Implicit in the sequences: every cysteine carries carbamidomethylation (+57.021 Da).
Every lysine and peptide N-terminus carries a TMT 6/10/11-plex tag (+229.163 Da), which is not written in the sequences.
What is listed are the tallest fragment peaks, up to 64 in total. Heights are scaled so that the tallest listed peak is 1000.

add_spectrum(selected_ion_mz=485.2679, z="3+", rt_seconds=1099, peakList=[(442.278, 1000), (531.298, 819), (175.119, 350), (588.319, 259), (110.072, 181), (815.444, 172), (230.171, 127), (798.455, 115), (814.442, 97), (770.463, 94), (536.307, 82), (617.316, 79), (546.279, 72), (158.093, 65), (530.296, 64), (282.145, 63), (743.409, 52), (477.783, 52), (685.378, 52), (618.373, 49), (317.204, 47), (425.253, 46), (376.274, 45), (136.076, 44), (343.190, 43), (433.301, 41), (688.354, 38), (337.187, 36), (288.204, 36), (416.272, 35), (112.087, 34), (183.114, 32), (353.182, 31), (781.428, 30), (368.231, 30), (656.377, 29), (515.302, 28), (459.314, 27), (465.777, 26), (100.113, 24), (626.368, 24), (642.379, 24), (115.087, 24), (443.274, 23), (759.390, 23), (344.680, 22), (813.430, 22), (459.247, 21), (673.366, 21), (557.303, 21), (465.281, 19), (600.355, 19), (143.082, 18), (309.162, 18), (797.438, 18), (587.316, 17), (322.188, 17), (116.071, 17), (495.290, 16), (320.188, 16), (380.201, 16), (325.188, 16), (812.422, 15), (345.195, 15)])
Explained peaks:
- 110.072: imm. H
- 136.076: imm. Y
- 230.171: whole tag
- 317.204: b1
- 337.187: y3++
- 376.274: y1
- 536.307: y2
- 600.355: b4-H2O
- 618.373: b4
- 673.366: y3
- 781.428: b5
Sequence: STLSYHCK
Estimated probability: 0.90
Molecular formula: C58[13C]8H106N14[15N]2O18S | Cleavages seen: 5 of 7 | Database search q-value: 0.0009 | Protein match: RanBP-type and C3HC4-type zinc finger-containing protein 1 (Rbck1, Q62921) | Protein's organism: Rattus norvegicus | Neutral mass: 1452.782 Da

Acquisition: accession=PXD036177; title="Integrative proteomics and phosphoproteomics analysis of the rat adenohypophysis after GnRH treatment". The sample was sourced from Rattus norvegicus. The sample: material: adenohypophysis; multiplexed conditions: negative control and GnRH (gonadorelin) treated. Enzyme: trypsin. Instrument and fragmentation method: Q Exactive HF, HCD.